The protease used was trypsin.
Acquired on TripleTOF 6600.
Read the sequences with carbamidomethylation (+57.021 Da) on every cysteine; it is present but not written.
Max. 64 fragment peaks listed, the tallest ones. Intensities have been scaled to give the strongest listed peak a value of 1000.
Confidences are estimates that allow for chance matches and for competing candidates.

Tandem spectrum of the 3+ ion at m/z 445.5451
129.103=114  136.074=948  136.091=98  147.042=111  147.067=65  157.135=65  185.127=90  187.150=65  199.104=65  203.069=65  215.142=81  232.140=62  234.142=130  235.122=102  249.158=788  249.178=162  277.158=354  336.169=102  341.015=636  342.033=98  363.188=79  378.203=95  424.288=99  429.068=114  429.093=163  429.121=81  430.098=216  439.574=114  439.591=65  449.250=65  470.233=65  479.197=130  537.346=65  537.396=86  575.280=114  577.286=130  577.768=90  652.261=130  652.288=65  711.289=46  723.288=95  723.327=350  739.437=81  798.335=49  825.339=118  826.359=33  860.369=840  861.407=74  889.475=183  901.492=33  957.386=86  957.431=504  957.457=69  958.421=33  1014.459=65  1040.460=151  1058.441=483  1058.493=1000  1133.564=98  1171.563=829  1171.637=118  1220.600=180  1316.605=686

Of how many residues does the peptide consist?
Peptide length = 12 residues.

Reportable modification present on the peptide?
Negative.

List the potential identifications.
YLTPHASSDESK (very high, 99%)

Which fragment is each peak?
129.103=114 [y1-H2O]  136.074=948 [immonium Y]  136.091=98 [?]  147.042=111 [?]  147.067=65 [?]  157.135=65 [?]  185.127=90 [?]  187.150=65 [?]  199.104=65 [?]  203.069=65 [int. SD]  215.142=81 [?]  232.140=62 [?]  234.142=130 [y2]  235.122=102 [int. PH]  249.158=788 [a2]  249.178=162 [?]  277.158=354 [b2]  336.169=102 [int. TPH]  341.015=636 [?]  342.033=98 [?]  363.188=79 [y3]  378.203=95 [b3]  424.288=99 [?]  429.068=114 [?]  429.093=163 [?]  429.121=81 [?]  430.098=216 [?]  439.574=114 [?]  439.591=65 [?]  449.250=65 [int. LTPH]  470.233=65 [?]  479.197=130 [?]  537.346=65 [?]  537.396=86 [?]  575.280=114 [?]  577.286=130 [y11-H2O^2]  577.768=90 [y11-NH3^2]  652.261=130 [?]  652.288=65 [y6]  711.289=46 [?]  723.288=95 [?]  723.327=350 [y7]  739.437=81 [?]  798.335=49 [?]  825.339=118 [?]  826.359=33 [?]  860.369=840 [y8]  861.407=74 [?]  889.475=183 [?]  901.492=33 [?]  957.386=86 [?]  957.431=504 [y9]  957.457=69 [?]  958.421=33 [?]  1014.459=65 [?]  1040.460=151 [y10-H2O]  1058.441=483 [?]  1058.493=1000 [y10]  1133.564=98 [?]  1171.563=829 [y11]  1171.637=118 [?]  1220.600=180 [?]  1316.605=686 [?]

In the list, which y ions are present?
y2, y3, y6, y7, y8, y9, y10 and y11.

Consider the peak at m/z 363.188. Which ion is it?
The ion y3 accounts for m/z 363.188: the last 3 residues (ESK), charge 1+.

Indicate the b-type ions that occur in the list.
b2 and b3.